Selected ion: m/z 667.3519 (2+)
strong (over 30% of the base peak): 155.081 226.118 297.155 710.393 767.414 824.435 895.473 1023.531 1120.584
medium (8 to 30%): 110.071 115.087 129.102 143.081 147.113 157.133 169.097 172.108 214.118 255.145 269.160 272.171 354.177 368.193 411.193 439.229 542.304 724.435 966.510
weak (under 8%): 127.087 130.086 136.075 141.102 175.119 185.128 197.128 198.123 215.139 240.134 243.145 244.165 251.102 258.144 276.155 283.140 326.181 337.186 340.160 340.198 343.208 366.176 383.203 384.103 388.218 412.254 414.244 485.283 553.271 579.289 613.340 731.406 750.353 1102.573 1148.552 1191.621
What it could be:
#1 AAAPGAAGGPAGAAAPR (confidence 99%)
Calculated monoisotopic mass: 1332.6898 Da
Error: -0.4 ppm
Share of listed intensity explained: 76%
Cleavages seen: 15 of 16
Protein: Ankyrin repeat domain-containing protein 17 isoform X1 (LOC118270146, A0A9R0ECA8)
Protein's organism: Spodoptera frugiperda
Precursor neutral mass: 1332.689 Da
Peptide ends: one end was not made by the enzyme
Matched peaks: {"y1": 175.12, "y2": 272.17, "y3": 343.21, "y4": 414.24, "y5": 485.28, "y6": 542.30, "y7": 613.34, "y8": 710.39, "y9": 767.41, "y10": 824.44, "y11": 895.47, "y12": 966.51, "y13": 1023.53, "y14": 1120.58, "y15": 1191.62, "b2": 143.08, "b3": 214.12, "b5": 368.19, "b6": 439.23, "y2-NH3": 255.15, "y3-NH3": 326.18, "a2": 115.09, "a5": 340.20, "internal-PG-CO": 127.09, "internal-AP-CO": 141.10, "internal-PG": 155.08, "internal-AP": 169.10, "internal-APG": 226.12, "internal-AAP": 240.13, "internal-AGGP": 283.14, "internal-AAPG": 297.16, "internal-PGAAG": 354.18}

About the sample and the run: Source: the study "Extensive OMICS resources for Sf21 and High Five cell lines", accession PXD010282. Species listed for the study: Spodoptera frugiperda and Trichoplusia ni. Conditions of this sample: strain: Sf21; material: cells; extract: tryptic peptides, high pH reversed-phase prefractionated; method: MaxQuant Andromeda peak list, HCD FTMS. Proteins were subjected to digestion with trypsin. The peak lists were processed by MaxQuant, which moves fragments of known charge to their 1+ m/z.